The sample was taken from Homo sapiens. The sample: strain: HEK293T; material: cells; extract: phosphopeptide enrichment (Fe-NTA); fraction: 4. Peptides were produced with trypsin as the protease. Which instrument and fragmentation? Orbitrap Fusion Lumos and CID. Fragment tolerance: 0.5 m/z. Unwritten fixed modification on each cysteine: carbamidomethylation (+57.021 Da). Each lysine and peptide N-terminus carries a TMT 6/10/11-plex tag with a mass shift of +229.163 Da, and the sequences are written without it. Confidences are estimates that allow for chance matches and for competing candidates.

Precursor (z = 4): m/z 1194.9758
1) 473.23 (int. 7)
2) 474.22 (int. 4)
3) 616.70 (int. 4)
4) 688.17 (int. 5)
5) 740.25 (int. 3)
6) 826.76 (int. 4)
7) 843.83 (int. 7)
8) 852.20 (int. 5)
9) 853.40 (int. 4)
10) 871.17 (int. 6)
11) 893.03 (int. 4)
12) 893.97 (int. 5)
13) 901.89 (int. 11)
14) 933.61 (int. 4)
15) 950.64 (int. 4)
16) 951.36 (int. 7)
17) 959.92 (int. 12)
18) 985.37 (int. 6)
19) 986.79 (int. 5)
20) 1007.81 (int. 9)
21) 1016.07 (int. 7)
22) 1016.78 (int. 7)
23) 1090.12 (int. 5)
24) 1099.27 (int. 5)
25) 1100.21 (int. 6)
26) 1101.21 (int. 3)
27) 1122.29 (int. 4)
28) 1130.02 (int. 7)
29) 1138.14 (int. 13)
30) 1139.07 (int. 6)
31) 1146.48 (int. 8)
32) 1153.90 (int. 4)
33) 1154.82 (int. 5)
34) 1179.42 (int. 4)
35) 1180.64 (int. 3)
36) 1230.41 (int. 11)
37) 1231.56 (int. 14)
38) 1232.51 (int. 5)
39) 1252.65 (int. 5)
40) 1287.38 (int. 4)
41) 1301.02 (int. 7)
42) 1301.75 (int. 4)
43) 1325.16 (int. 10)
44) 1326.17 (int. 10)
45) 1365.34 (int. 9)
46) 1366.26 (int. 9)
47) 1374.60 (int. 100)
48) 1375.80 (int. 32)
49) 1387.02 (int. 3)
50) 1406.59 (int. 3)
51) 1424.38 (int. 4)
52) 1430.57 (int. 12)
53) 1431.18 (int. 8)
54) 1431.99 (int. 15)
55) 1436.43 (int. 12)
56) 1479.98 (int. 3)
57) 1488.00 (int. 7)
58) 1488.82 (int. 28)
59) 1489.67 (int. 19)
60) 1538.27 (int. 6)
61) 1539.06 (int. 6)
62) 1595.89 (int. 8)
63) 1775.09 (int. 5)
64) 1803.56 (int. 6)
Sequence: FSEM(ox)MNNMGGDEDVDLPEVDGADDDS(ph)QDSDDEKM(ox)PDLE (about even) / FSEM(ox)MNNMGGDEDVDLPEVDGADDDSQDS(ph)DDEKM(ox)PDLE (less likely) / FSEMM(ox)NNMGGDEDVDLPEVDGADDDS(ph)QDSDDEKM(ox)PDLE (less likely)
Species: Homo sapiens
What each peak is under the best match: 1430.57 y23++; 901.89 b14++; 1230.41 b8+; 1325.16 y22-H3PO4++; 1365.34 y22-H2O++ or y22-NH3++; 473.23 y4+; 1488.00 y24++; 985.37 b6+; 1090.12 y16++; 1153.90 y18++; 1287.38 b9+; 740.25 b4+